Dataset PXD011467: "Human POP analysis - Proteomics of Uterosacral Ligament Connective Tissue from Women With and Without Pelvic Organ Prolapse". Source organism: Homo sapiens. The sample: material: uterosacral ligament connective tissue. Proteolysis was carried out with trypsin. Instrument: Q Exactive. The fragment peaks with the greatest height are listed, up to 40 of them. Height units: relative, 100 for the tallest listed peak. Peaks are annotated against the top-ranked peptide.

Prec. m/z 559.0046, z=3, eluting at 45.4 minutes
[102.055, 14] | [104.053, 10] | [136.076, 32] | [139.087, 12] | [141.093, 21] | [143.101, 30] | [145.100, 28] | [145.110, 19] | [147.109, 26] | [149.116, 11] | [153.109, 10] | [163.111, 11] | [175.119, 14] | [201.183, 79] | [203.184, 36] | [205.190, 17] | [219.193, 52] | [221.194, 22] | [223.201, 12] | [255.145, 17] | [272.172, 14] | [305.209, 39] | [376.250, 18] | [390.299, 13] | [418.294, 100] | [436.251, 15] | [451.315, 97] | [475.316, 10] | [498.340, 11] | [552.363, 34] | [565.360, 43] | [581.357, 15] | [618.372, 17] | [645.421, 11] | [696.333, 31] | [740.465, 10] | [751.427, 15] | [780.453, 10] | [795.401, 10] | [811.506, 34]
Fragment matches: 451.32 y1+ +K[iTRAQ8plex]; 552.36 y2+ +T; 418.29 b1+ +[iTRAQ8plex]-I; 565.36 b2+ +F; 780.45 b4+ +SQ; 390.30 a1+; 102.06 imm(E); 305.21 whole tag
Peptide candidates:
1) [iTRAQ8plex]-IFSQETLTK[iTRAQ8plex]: 90%
Modified residues: an iTRAQ 8-plex tag on the N-terminus and an iTRAQ 8-plex tag on K9 | Formula: C62[13C]14H127N17[15N]2O22 | Error: +6.3 ppm | Explained intensity: 34% | Protein match: Prenylcysteine oxidase 1 (PCYOX1, Q9UHG3) | Protein positions: 407-415 | Measured neutral mass: 1673.992 Da | Order not shown by the fragments: S3-Q4, E5-L7